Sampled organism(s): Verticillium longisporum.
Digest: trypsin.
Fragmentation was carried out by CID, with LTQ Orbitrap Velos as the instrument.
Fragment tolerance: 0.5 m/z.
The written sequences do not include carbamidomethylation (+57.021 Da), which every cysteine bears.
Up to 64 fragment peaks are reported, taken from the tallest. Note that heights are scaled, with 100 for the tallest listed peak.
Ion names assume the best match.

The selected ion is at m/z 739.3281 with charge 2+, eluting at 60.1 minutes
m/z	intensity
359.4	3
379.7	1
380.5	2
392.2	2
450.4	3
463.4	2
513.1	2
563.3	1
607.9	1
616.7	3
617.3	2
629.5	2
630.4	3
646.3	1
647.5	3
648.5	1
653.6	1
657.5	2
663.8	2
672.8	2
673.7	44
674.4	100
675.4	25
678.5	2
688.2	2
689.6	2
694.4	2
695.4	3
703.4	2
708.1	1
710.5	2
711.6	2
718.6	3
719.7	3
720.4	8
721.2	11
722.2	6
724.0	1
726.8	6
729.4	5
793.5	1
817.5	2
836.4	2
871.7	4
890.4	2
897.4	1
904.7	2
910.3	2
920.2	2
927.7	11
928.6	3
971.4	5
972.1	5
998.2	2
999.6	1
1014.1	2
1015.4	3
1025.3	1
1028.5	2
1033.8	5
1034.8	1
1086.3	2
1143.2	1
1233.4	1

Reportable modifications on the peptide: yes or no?
Yes, the peptide carries dioxidation on W6.

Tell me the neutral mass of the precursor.
1476.642 Da, i.e. (m/z − 1.00728) × 2.

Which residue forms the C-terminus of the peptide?
Lysine, K.

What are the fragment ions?
450.4 (y4), 1015.4 (y8), 617.3 (y10++ +FA), 463.4 (b4)

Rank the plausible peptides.
  DEFASW(diox)FLDTSK	90%

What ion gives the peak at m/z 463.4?
The ion b4 accounts for m/z 463.4: the first 4 residues (DEFA), charge 1+.

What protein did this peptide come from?
Extracellular serine-rich protein (BN1708_003837, A0A0G4LRH9), residues 529 to 540 (not unique: other genes encoding it, 2).

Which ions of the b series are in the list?
b4.